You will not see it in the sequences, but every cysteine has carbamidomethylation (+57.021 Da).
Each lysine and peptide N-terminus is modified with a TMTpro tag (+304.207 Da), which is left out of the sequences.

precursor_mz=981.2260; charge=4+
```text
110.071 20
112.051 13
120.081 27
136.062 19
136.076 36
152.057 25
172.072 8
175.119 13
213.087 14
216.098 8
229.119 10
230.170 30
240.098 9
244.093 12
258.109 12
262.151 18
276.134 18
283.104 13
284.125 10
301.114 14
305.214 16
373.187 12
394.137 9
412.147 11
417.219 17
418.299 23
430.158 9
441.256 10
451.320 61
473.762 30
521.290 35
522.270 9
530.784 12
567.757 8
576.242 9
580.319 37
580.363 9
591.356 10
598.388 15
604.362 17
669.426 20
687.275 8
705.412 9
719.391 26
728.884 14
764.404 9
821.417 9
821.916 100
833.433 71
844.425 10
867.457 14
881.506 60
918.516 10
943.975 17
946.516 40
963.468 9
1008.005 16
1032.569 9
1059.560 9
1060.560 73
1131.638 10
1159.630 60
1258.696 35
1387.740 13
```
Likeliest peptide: TDDKICDADPFQMENTDCYLPDAFK (highly likely)
Mods: only the fixed ones; Elemental formula: C152[13C]21H264N34[15N]6O56S3; Share of listed intensity explained: 35%; Bond coverage: 11 of 24; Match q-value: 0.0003; Species: Homo sapiens; Order taken from the database: T1-D2, D3-I5, C6-D7, P10-F11, M13-L20, P21-D22
Peak labels:
```text
110.071 20 [?]
112.051 13 [?]
120.081 27 [Imm-F]
136.062 19 [?]
136.076 36 [Imm-Y]
152.057 25 [?]
172.072 8 [?]
175.119 13 [?]
213.087 14 [?]
216.098 8 [?]
229.119 10 [?]
230.170 30 [?]
240.098 9 [?]
244.093 12 [?]
258.109 12 [?]
262.151 18 [?]
276.134 18 [?]
283.104 13 [?]
284.125 10 [ADP internal]
301.114 14 [?]
305.214 16 [cleaved tag]
373.187 12 [PFQ internal]
394.137 9 [?]
412.147 11 [?]
417.219 17 [?]
418.299 23 [?]
430.158 9 [?]
441.256 10 [y5++]
451.320 61 [y1]
473.762 30 [?]
521.290 35 [b2]
522.270 9 [?]
530.784 12 [?]
567.757 8 [?]
576.242 9 [?]
580.319 37 [?]
580.363 9 [?]
591.356 10 [b5++]
598.388 15 [y2]
604.362 17 [?]
669.426 20 [y3]
687.275 8 [?]
705.412 9 [?]
719.391 26 [?]
728.884 14 [b7++]
764.404 9 [b8++]
821.417 9 [?]
821.916 100 [b9++]
833.433 71 [?]
844.425 10 [?]
867.457 14 [?]
881.506 60 [y5]
918.516 10 [?]
943.975 17 [b11++]
946.516 40 [?]
963.468 9 [?]
1008.005 16 [b12++]
1032.569 9 [?]
1059.560 9 [?]
1060.560 73 [?]
1131.638 10 [?]
1159.630 60 [?]
1258.696 35 [?]
1387.740 13 [?]
```

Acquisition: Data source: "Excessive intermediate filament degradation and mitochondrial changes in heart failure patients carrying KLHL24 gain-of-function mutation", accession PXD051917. Taxon: Homo sapiens. Protease: trypsin. Measured on Orbitrap Exploris 480 (HCD).